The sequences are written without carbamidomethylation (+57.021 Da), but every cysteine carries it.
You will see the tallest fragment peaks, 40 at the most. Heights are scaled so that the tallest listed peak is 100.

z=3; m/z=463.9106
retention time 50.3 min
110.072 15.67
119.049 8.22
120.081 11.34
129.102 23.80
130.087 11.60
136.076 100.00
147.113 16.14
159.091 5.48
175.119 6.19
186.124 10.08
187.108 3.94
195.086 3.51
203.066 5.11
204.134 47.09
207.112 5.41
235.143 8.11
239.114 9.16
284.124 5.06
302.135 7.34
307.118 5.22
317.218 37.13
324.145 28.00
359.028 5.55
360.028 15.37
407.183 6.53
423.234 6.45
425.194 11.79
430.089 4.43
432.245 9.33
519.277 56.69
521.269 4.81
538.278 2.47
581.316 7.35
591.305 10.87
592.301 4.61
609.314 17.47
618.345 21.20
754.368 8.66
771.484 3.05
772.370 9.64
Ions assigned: 147.11 y1; 204.13 y2; 317.22 y3; 432.25 y4; 519.28 y5; 618.35 y6; 324.15 b2; 425.19 b3; 538.28 b4; 609.31 b5; 129.10 y1-H2O; 130.09 y1-NH3; 186.12 y2-H2O; 187.11 y2-NH3; 407.18 b3-H2O; 591.31 b5-H2O; 754.37 b6-H2O; 581.32 a5; 203.07 int SD; 239.11 int HT; 284.12 int VSD-H2O; 302.14 int VSD; 423.23 int HTLA; 110.07 imm H; 136.08 imm Y; 159.09 imm W
Sequence: WHTLAYVSDLGK - very strong
Formula: C65H96N16O18
Monoisotopic mass: 1388.7089 Da
Precursor mass error: +0.8 ppm
Bond coverage: 10 of 11
Order not shown by the fragments: W1-H2

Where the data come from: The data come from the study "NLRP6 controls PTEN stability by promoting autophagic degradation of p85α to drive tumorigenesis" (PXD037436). Source species: Homo sapiens. Recorded for this sample: treatment: Flag-p85α plasmid transfection; extract: anti-Flag immunoprecipitation, SDS-PAGE in-gel digest. Proteins were proteolysed with trypsin. Note that the data were acquired on Q Exactive with HCD fragmentation.